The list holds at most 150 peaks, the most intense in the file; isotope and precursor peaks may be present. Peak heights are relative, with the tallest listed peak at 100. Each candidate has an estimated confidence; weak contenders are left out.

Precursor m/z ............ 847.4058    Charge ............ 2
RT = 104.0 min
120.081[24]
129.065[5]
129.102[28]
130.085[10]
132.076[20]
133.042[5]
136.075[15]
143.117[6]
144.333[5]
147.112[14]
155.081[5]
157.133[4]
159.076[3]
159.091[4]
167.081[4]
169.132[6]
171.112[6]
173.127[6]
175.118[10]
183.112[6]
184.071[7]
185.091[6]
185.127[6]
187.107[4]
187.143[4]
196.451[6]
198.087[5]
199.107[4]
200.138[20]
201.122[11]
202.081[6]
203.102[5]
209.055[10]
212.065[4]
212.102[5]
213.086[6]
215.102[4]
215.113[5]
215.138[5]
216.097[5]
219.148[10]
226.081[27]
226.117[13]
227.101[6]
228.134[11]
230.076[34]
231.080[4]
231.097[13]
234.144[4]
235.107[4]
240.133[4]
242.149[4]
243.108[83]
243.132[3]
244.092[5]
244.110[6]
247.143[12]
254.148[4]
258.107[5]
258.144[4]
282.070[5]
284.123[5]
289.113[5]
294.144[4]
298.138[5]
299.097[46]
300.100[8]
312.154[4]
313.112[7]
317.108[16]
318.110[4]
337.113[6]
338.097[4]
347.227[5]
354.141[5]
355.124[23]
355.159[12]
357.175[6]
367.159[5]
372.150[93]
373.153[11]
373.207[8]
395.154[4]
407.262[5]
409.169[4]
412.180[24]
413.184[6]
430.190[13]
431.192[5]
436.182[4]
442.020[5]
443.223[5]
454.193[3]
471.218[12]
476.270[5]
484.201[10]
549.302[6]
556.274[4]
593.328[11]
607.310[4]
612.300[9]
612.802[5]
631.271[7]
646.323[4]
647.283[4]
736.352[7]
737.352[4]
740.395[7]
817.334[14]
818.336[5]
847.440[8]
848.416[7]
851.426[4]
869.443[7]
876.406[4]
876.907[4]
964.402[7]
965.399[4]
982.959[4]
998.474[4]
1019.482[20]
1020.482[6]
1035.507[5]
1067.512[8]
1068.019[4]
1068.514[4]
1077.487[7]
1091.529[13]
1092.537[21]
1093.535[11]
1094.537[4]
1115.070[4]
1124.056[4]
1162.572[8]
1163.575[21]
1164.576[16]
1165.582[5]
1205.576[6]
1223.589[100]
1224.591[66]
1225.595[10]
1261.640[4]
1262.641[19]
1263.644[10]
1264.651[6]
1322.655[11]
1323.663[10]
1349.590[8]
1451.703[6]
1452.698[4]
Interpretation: NQEVPQEEFGEFIK (near certain, 99%)
Elemental formula: C76H112N18O26
Monoisotopic mass: 1692.7995 Da
Error: -1.5 ppm
Explained intensity: 42%
Backbone bonds with an ion: 9 of 13
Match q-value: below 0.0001
Species: Sparus aurata
Observed mass: 1692.797 Da
Order not shown by the fragments: N1-Q2, P5-Q6, G10-E11, F12-I13
Peak annotations: y1 147.11 | y3 407.26 | y5 593.33 | y6 740.40 | y7 869.44 | y8 998.47 | y10 1223.59 | y10^2+ 612.30 | y11 1322.66 | y12 1451.70 | b2 243.11 | b3 372.15 | b4 471.22 | y1-H2O 129.10 | y1-NH3 130.09 | y7-H2O 851.43 | y10-H2O 1205.58 | b2-NH3 226.08 | b3-H2O 354.14 | b3-NH3 355.12 | b4-NH3 454.19 | a2 215.11 | a4 443.22 | int(PQE) 355.16 | int(QEV) 357.18 | int(PQEE) 484.20 | int(PQEEF) 631.27 | immonium F 120.08 | b2 iso1 244.11 | b3 iso1 373.15 | y10^2+ iso1 612.80 | y10 iso1 1224.59 | y10 iso2 1225.60 | y11 iso1 1323.66 | y12 iso1 1452.70
Probably co-isolated: NDSIVAGGGAIEMELSK, charge 2, m/z 845.92; its peaks: b2 230.08 | y2 234.14 | b3 317.11 | y3 347.23 | b4 430.19 | y4 476.27 | y5 607.31 | y6 736.35 | y11 1091.53 | y12 1162.57 | y13 1261.64

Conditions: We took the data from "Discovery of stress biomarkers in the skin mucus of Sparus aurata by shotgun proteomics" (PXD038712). Taxon: Sparus aurata. Conditions of this sample: material: skin mucus; treatment: hypoxia. Digestion was done with trypsin. MS used: Q Exactive.